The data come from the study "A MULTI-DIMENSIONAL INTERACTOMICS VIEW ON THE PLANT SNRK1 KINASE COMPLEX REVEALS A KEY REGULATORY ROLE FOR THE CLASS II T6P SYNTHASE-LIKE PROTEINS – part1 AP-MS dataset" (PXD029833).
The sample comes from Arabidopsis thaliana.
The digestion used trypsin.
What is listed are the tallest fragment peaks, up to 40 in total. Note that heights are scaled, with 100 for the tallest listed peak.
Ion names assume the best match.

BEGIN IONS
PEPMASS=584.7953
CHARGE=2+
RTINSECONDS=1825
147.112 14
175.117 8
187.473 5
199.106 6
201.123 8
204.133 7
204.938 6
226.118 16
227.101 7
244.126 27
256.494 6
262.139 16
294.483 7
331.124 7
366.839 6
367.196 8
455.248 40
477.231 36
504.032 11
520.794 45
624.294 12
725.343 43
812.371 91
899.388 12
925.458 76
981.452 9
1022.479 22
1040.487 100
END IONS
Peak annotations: 147.112 = y1; 262.139 = y2; 477.231 = y4; 624.294 = y5; 725.343 = y6; 812.371 = y7; 925.458 = y8; 1040.487 = y9; 244.126 = b2; 1022.479 = b9; 226.118 = b2-H2O; 227.101 = b2-NH3; 201.123 = internal IS; 331.124 = internal SQD
Hits:
#1 KDISTFSQDK | 99%
Modified residues: none
Calculated mass: 1167.5772 Da
Precursor error: -1.0 ppm
Intensity explained: 73%
Protein: GBF-interacting protein 1 (GIP1, Q8VZS6)
Position in protein: 305-314
Precursor neutral mass: 1167.576 Da
Order not fixed by the main ion series: S7-Q8